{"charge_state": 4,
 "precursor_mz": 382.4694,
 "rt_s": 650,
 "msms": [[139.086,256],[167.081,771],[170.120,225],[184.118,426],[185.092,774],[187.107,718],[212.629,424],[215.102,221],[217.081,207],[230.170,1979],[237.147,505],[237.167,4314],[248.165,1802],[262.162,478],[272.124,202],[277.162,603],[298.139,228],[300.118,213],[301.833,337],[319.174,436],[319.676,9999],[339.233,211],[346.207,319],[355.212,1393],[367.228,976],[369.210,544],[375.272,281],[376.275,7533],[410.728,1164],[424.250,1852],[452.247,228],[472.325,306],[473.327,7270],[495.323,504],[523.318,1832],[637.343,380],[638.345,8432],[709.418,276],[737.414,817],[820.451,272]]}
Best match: [+229.1629]-HGVDVTTDPK[+229.1629] (confident)
Mods: a TMT 6/10/11-plex tag on the N-terminus and a TMT 6/10/11-plex tag on K10 | Chemical formula: C61[13C]8H113N15[15N]2O21 | Calculated mass: 1525.8506 Da | Mass error: -1.4 ppm | Intensity explained: 85% | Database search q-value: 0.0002 | Protein match: Endoplasmic reticulum chaperone BiP (CTHT_0044200, G0S916) | Location: 284-293 | Organism: Chaetomium thermophilum | Precursor neutral mass: 1525.848 Da | Order not fixed by the main ion series: T6-D8
Explained peaks:
319.676,b4^2+
638.345,b4
376.275,y1
473.327,y2
237.167,y2^2+
230.170,intact tag
424.250,b2
523.318,b3
410.728,b6-18^2+
367.228,b1
737.414,b5
187.107,internal VD-28
369.210,b5^2+
495.323,a3
262.162,b3^2+
184.118,b1^2+
212.629,b2^2+
709.418,a5
820.451,b6-18
215.102,internal VD
339.233,a1
217.081,internal TD
272.124,internal GVD

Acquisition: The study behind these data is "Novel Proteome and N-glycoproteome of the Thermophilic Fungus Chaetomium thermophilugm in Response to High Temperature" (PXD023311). The sample comes from Thermochaetoides thermophila. Recorded for this sample: strain: CGMCC 3.17990; material: mycelium; medium: CCM medium; time: 3 days growth; temperature: 30, 50 and 55 °C mixed in one TMT set; fraction: 10. For digestion, trypsin was used. The mass spectrometer used was Q Exactive Plus, with HCD as the fragmentation method.